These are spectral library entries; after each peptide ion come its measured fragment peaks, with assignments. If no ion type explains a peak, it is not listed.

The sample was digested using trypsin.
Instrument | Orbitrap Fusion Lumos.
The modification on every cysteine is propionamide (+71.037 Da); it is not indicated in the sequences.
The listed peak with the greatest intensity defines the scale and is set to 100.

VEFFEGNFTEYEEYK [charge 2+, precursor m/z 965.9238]
120.081	56	immonium F
129.103	13	y(1)-H2O
130.086	8	y(1)-NH3
136.076	11	immonium Y
147.113	8	y(1)
201.124	39	a(2)
229.119	100	b(2)
249.124	8	int FT
267.149	25	int FF-CO
277.119	20	int EF
293.113	6	int EY
295.144	14	int FF
310.177	12	y(2)
376.187	30	b(3)
421.207	12	y(3)-H2O
422.155	8	int EYE
424.186	9	int EFF
568.260	21	y(4)
731.325	28	y(5)
842.355	8	y(6)-H2O
860.365	11	y(6)
961.417	30	y(7)
1108.487	17	y(8)
1222.534	10	y(9)
1279.549	39	y(10)
1408.589	35	y(11)
1555.660	20	y(12)
Probability correct: 99%

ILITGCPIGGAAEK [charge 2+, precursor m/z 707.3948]
129.103	3	y(1)-H2O
130.087	2	y(1)-NH3
147.113	5	y(1)
187.145	6	int IT-CO
197.129	2	int IT-H2O
199.181	78	a(2)
215.140	13	int IT
227.176	100	b(2)
254.151	4	int ITG-H2O
258.146	3	y(2)-H2O
272.162	5	int ITG
276.157	3	y(2)
310.213	3	int LIT-H2O
328.224	4	int LIT
333.125	6	int TGC
340.261	7	b(3)
347.193	6	y(3)
385.249	3	int LITG
396.224	4	int PIGGA
441.309	4	b(4)
446.211	4	int ITGC
458.734	4	y(9)++
475.252	7	y(5)
532.275	31	y(6)
585.307	4	y(12)-H2O++
645.360	5	y(7)
724.405	4	y(8)-H2O
742.413	97	y(8)
916.459	20	y(9)
973.480	50	y(10)
1074.527	80	y(11)
1187.615	41	y(12)
1300.701	3	y(13)
Probability correct: 99%

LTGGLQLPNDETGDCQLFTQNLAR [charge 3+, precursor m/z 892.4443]
120.081	6	immonium F
175.119	11	y(1)
212.103	6	int PN
228.133	7	int NL
242.149	10	int LQ
246.156	17	y(2)
303.110	10	int CQ
311.174	6	b(4)-H2O
327.131	12	int PND
329.183	9	b(4)
356.193	7	int QNL
359.241	12	y(3)
442.270	8	b(5)
456.172	14	int PNDE
457.240	15	int TQNL
473.284	17	y(4)
553.304	13	b(6)-NH3
570.326	24	b(6)
601.343	21	y(5)
655.414	8	a(7)
665.394	15	b(7)-H2O
683.411	32	b(7)
702.391	66	y(6)
849.458	100	y(7)
962.542	60	y(8)
1090.598	21	y(9)
1411.678	9	b(14)
1436.687	6	y(12)
1520.713	7	y(13)-NH3
Probability correct: 99%